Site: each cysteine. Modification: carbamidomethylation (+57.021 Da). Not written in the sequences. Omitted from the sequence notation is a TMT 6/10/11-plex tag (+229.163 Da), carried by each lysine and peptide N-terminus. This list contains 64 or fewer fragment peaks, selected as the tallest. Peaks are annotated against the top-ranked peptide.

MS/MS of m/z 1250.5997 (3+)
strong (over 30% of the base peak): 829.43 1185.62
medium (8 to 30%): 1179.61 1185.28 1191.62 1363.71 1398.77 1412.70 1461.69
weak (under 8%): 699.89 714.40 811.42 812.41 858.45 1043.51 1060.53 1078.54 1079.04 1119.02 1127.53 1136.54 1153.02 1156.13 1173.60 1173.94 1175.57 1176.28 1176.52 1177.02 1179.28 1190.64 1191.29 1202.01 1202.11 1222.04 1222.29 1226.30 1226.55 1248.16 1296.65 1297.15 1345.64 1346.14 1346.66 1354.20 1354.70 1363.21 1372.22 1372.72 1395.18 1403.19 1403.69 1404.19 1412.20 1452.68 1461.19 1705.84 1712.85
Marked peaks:
  699.89 b8++
  714.40 b4
  811.42 b5-H2O
  812.41 b5-NH3
  829.43 b5
  858.45 y11-H3PO4++
  1043.51 y7-NH3
  1060.53 y7
  1127.53 y15-H3PO4++
  1175.57 y8
  1176.52 y15++
  1177.02 y15++ isotope
  1296.65 b16-H3PO4++
  1297.15 b16-H3PO4++ isotope
  1345.64 b16++
  1346.14 b16++ isotope
  1398.77 b8
  1412.20 y18-H3PO4++
  1412.70 y18-H3PO4++ isotope
  1452.68 y18-NH3++
  1461.19 y18++
  1461.69 y18++ isotope
Sequence: EIQNDPKDS[+79.9663]ELEKNS[+79.9663]DNNNNNNK (fairly confident)
Mods: phosphorylation on S9 and phosphorylation on S15 | Calculated monoisotopic mass: 3748.7754 Da | Mass error: +0.5 ppm | Intensity explained: 37% | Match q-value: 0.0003 | Protein: Bromodomain protein, putative (PF3D7_1234100, Q8I581) | Location: 2445-2467 | Taxon: Plasmodium falciparum | Residues whose order the peaks leave open: E1-N4, P6-D8, S9-S15, N17-K23

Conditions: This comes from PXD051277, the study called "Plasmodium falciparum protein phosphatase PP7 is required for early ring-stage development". Species sampled: Plasmodium falciparum 3D7. The sample: strain: 3D7 DiCre PP7-HA:loxP; material: schizonts (saponin-lysed parasite pellet); medium: RPMI 1640 with Albumax II in human erythrocytes; extract: SMOAC phosphopeptide enrichment, basic reversed-phase fractionation; tmt channels: vehicle (DMSO) vs rapamycin-induced PP7 disruption, 5 each; fraction: fraction 4. Digestion of the proteins employed trypsin. These are CID spectra acquired on Orbitrap Eclipse.